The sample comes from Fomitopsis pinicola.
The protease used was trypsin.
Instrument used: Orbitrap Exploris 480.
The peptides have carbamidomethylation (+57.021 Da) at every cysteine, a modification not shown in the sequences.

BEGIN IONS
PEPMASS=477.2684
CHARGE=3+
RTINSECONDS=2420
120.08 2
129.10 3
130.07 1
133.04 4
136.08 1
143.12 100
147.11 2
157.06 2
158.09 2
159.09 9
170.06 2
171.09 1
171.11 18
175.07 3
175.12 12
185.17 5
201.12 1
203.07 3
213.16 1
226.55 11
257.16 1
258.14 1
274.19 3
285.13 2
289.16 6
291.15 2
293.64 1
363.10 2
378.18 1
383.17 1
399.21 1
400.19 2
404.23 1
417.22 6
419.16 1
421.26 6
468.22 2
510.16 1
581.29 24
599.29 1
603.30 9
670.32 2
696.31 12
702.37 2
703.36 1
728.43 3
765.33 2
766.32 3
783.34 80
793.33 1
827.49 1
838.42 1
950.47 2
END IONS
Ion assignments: y1 175.12 | imm W 159.09 | y5 603.30 | y3 289.16 | y4 417.22 | b7 728.43 | y4-NH3 400.19 | y6 702.37 | y1-NH3 158.09 | y5-NH3^2 293.64 | y4-H2O 399.21 | b8 827.49
Rank 1: TNKVTLAVWQGGR (prob. 90%)
Molecular formula: C63H104N20O18
Monoisotopic mass: 1428.7837 Da
Error: -0.3 ppm
Share of listed intensity explained: 15%
Bond coverage: 5 of 12
Apparently also in the isolation window: GISDCFVR [z=2] - b2 171.11 | b3 258.14 | y2 274.19 | y3 421.26 | y4 581.29 | y5 696.31 | y6 783.34